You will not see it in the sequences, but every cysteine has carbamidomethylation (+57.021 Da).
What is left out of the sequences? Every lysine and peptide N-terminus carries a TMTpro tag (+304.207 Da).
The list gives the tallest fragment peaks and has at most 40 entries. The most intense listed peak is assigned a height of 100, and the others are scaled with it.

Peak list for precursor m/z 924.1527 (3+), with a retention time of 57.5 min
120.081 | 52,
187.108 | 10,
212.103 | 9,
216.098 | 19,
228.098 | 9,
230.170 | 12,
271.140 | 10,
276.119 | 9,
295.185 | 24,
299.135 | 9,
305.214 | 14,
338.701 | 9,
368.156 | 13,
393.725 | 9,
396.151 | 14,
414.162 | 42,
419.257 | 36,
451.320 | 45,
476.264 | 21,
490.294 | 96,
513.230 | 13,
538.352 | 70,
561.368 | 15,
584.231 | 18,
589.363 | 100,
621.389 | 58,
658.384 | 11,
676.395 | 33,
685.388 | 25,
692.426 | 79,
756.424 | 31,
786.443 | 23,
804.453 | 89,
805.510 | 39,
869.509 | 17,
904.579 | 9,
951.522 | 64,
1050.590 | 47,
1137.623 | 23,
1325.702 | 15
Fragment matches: 451.320 -> y1, 538.352 -> y2, 685.388 -> y3, 756.424 -> y4, 869.509 -> y5, 419.257 -> b1, 490.294 -> b2, 589.363 -> b3, 676.395 -> b4, 804.453 -> b5, 951.522 -> b6, 1050.590 -> b7, 1137.623 -> b8, 621.389 -> y3-CH4SO, 692.426 -> y4-CH4SO, 805.510 -> y5-CH4SO, 904.579 -> y6-CH4SO, 658.384 -> b4-H2O, 786.443 -> b5-H2O, 561.368 -> a3, 187.108 -> internal-VS, 216.098 -> internal-SQ, 120.081 -> immonium F, 305.214 -> cleaved tag
Proposed peptide: NAVSQFVSSM[Oxidation]SASADVLAM[Oxidation]SK
Assignment confidence: fairly confident, 90%
Other contenders: -
Mods: oxidation on M10 and oxidation on M19
Formula: C105[13C]14H198N26[15N]4O40S2
Precursor error: +6.8 ppm
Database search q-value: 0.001
Source protein: Cytochrome b-c1 complex subunit Rieske, mitochondrial (Uqcrfs1, P20788)
Species: Rattus norvegicus
Observed mass: 2769.436 Da

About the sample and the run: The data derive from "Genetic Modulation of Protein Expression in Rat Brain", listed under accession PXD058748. Sample: Rattus norvegicus. Sample conditions: material: whole brain. Proteins were digested with trypsin. Instrument: Orbitrap Fusion, HCD.